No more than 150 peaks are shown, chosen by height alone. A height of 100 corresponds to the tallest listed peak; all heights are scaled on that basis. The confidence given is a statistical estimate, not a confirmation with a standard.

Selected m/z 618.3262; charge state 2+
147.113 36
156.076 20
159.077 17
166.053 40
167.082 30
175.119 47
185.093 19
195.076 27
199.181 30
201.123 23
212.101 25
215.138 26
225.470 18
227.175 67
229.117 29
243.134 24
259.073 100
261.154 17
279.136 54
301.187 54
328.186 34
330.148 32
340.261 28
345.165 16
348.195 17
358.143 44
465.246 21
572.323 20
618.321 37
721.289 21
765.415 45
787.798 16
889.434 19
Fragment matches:
ion	m/z
y1+ +K	147.113
y3+ +PG	301.187
y7+	765.415
b2+ +(-17.03)-QM(+15.99)	259.073
b3+ +V	358.143
b2-CH4SO+	195.076
a3+	330.148
parent++	618.321
int VID	328.186
int DVLH	465.246
First choice: (-17.03)-QM(+15.99)VIDVLHPGK, probability 99%
PTMs: cyclisation to pyroglutamate on the N-terminus and oxidation on M2; Chemical formula: C55H90N14O16S; Error: -0.1 ppm; Explained intensity: 41%; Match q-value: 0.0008; Organism: Homo sapiens; Neutral mass: 1234.638 Da

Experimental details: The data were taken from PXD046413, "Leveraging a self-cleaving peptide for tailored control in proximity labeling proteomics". Source organism: Homo sapiens. Sample conditions: material: cells; extract: streptavidin pull-down of biotinylated proteins. Digestion enzyme: trypsin. MS/MS acquired on Q Exactive HF. Note that fragments of known charge are reported as if singly charged.